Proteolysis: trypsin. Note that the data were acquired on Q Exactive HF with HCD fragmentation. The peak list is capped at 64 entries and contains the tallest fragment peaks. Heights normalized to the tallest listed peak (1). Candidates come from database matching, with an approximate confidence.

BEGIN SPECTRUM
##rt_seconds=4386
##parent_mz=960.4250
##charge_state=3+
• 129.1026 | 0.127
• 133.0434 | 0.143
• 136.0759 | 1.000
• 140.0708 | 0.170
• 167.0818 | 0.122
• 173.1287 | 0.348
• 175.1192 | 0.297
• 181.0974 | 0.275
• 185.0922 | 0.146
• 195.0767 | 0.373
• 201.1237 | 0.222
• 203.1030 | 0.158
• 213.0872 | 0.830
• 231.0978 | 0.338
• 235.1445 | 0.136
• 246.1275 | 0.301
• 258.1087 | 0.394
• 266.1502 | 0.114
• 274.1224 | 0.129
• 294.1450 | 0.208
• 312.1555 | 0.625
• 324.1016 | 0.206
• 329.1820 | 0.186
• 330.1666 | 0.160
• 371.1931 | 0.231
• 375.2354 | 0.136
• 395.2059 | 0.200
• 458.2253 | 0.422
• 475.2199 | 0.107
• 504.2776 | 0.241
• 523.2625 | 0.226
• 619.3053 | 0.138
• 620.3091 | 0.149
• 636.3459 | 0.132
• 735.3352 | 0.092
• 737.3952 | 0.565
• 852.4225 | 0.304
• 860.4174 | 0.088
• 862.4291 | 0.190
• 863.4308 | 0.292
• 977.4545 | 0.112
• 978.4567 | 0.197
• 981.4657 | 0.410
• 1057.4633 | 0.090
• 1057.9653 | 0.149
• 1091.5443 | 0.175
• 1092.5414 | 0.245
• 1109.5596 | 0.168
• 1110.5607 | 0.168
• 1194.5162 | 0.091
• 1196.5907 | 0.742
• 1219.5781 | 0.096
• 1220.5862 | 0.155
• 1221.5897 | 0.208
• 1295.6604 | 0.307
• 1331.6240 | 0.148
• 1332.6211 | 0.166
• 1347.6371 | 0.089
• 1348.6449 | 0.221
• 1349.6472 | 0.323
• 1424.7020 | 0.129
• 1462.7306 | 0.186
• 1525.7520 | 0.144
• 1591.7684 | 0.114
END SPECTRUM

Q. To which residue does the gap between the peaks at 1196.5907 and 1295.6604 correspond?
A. A residue mass of 99.0684, that of valine (V), matches the observed gap of 99.0697.

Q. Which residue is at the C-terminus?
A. Arginine, written R.

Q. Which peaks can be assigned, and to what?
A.
ion	m/z
imm C(cam)	133.04
imm Y	136.08
internal TV-CO	173.13
y1	175.12
internal TV	201.12
a2	203.10
b2-H2O	213.09
b2	231.10
internal C[Carbamidomethyl]L-CO	246.13
internal C[Carbamidomethyl]L	274.12
b3-H2O	312.16
internal YC[Carbamidomethyl]	324.10
b3	330.17
y3	395.21
internal DTIQ	458.23
b4-H2O	475.22
y4	523.26
y5	636.35
y6	737.40
y7	852.42
y8	981.47
y18(2+)	1057.46
y18(2+) M+1	1057.97
y9-H2O	1091.54
y9-NH3	1092.54
y9	1109.56
y9 M+1	1110.56
y10	1196.59
y11	1295.66
y12	1424.70
y13	1525.75

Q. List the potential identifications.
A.
  ETVYC[Carbamidomethyl]LNDDDETEVSKEDTIQGYR [very strong]